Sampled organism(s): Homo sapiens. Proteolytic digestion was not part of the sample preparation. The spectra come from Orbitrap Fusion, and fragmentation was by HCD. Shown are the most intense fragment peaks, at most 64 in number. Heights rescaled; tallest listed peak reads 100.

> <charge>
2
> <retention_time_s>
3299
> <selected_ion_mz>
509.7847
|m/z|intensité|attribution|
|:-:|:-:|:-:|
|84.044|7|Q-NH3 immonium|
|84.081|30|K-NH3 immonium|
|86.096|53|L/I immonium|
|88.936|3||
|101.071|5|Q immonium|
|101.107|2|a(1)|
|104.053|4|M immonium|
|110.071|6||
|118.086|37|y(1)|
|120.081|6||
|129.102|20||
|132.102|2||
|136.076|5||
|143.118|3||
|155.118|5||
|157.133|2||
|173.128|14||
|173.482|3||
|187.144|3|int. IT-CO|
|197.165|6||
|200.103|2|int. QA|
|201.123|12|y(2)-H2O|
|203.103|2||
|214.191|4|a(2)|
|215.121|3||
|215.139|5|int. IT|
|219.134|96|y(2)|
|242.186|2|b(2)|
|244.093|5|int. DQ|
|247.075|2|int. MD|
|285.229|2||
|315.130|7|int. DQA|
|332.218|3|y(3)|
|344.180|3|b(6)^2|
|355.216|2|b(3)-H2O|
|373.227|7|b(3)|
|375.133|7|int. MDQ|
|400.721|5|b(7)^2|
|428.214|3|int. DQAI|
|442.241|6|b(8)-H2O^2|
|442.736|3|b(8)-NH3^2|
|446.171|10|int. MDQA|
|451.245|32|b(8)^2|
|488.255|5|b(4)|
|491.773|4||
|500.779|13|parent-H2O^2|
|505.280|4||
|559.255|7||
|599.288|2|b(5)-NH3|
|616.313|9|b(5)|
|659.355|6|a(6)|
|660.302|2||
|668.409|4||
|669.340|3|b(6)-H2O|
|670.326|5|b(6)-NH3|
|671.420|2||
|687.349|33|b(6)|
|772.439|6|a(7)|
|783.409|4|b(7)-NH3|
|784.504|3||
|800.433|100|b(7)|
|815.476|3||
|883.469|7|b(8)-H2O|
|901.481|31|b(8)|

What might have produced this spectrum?
KIMDQAITV [high, 99%]

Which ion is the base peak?
Ion: b(7). m/z: 800.433. Corresponds to the first 7 residues (KIMDQAI), charge 1+.